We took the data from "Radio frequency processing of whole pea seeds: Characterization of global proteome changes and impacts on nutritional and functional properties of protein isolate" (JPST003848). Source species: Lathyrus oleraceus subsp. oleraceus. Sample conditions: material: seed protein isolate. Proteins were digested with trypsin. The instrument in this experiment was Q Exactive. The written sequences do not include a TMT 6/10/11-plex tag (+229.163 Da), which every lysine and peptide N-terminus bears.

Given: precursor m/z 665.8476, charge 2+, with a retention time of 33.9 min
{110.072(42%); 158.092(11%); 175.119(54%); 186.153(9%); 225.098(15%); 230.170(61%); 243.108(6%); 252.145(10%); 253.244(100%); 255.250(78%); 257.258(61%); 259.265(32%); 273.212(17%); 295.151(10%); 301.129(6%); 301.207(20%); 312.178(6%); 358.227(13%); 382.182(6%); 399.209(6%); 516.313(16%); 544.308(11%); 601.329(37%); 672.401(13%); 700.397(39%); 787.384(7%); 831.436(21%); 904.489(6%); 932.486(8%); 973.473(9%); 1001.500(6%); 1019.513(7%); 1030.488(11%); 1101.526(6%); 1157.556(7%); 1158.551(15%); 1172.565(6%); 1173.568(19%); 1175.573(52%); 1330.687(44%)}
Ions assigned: 110.072: imm(H), 158.092: y1-NH3, 175.119: y1, 230.170: whole tag, 273.212: a1, 295.151: y2-NH3, 301.129: int GWG, 301.207: b1, 312.178: y2, 358.227: b2, 382.182: y3-NH3, 399.209: y3, 516.313: a3, 544.308: b3, 601.329: b4, 672.401: a5, 700.397: b5, 787.384: y7, 831.436: b6, 904.489: a7, 932.486: b7, 973.473: y8, 1001.500: b8-H2O, 1019.513: b8, 1030.488: y9, 1330.687: precursor
Sequence: AGWGVMTSHR
Reliability: 99%
Alternatives: none in contention
PTMs: only the fixed ones
Explained intensity: 54%
From protein: phosphopyruvate hydratase (KIW84_031434, A0A9D4XT24)